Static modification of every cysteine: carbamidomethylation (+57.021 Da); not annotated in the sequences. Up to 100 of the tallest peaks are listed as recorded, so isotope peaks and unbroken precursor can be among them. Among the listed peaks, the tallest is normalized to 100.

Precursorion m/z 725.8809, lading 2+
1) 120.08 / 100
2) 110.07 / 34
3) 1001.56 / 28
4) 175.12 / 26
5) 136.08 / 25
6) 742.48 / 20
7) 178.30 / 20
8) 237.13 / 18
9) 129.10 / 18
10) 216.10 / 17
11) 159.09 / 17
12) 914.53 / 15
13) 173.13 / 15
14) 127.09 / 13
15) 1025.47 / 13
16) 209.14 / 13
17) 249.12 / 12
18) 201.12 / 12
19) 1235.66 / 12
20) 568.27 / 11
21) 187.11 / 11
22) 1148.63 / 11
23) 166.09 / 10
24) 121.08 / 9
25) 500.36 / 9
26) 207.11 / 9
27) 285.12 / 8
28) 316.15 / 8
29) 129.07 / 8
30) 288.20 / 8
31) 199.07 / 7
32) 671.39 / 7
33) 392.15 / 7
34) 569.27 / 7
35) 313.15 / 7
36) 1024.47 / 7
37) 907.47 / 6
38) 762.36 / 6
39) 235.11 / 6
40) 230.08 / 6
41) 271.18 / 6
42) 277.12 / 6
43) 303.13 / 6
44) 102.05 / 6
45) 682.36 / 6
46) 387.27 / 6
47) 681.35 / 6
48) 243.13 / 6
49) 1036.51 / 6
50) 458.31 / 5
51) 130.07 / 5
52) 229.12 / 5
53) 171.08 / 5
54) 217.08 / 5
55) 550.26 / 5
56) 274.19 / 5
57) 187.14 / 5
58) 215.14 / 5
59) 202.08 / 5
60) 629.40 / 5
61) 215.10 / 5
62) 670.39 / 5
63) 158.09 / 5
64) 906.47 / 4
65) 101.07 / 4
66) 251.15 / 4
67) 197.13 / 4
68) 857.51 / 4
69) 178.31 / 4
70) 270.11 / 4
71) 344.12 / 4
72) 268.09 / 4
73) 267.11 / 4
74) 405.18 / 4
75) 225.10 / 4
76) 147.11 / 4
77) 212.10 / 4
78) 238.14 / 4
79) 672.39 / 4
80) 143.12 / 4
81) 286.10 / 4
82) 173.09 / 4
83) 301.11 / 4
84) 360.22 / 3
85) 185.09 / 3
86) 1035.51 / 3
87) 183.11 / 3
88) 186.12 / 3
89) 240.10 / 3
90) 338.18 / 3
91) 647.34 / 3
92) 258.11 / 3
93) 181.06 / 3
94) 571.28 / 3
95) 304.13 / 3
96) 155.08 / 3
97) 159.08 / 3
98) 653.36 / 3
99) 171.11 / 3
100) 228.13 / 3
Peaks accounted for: 175.12 is y1 +R, 288.20 is y2 +I, 387.27 is y3 +V, 500.36 is y4 +L, 629.40 is y5 +E, 742.48 is y6 +L, 857.51 is y7 +D, 914.53 is y8 +G, 1001.56 is y9 +S, 1148.63 is y10 +F, 1235.66 is y11 +S, 216.10 is b2 +TN, 303.13 is b3 +S, 158.09 is y1-NH3, 271.18 is y2-NH3, 199.07 is b2-NH3, 285.12 is b3-H2O, 286.10 is b3-NH3, 102.05 is imm E, 120.08 is imm F, 121.08 is imm F+i
Peptide: TNSFSGDLELVIR
Confidence: 0.99
Modified residues: none
Molecular formula: C63H103N17O22
Calculated monoisotopic mass: 1449.7464 Da
Mass error: +0.6 ppm
Bonds covered: 11 of 12
Protein match: aldehyde dehydrogenase (NAD(+)) (O3P69_009466, A0AAW0SVM7)
Residues: 138-150
Organism: Scylla paramamosain
Precursor neutral mass: 1449.747 Da

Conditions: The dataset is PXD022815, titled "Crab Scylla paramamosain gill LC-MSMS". Taxonomy: Scylla paramamosain. The protease here was trypsin. The mass spectrometer used was Orbitrap Fusion Lumos, with HCD as the fragmentation method.